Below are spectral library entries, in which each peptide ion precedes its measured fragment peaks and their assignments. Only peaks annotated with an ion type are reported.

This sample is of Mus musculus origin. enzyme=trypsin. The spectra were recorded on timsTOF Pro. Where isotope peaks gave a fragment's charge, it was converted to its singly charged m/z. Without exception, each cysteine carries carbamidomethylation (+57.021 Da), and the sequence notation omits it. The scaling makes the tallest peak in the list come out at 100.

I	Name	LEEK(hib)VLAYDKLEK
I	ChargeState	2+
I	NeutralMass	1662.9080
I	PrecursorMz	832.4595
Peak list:
344.180 [1] = a3
586.302 [2] = b4
686.381 [1] = b11-NH3(2+)
795.419 [3] = y6
866.457 [3] = y7
979.543 [5] = y8
1078.616 [3] = y9
1292.740 [1] = y10
1421.787 [1] = y11
1550.811 [2] = y12
1663.914 [100] = precursor
//
Match probability: 90%

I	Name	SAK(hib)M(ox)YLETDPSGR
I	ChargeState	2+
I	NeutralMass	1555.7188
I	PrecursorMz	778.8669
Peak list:
632.296 [7] = y6
683.308 [3] = b5
856.413 [2] = y8-H2O
925.431 [3] = b7
1026.494 [2] = b8
1037.495 [5] = y9
1141.525 [2] = b9
1184.517 [10] = y10
1398.655 [10] = y11
1556.733 [100] = precursor
//
Match probability: 90%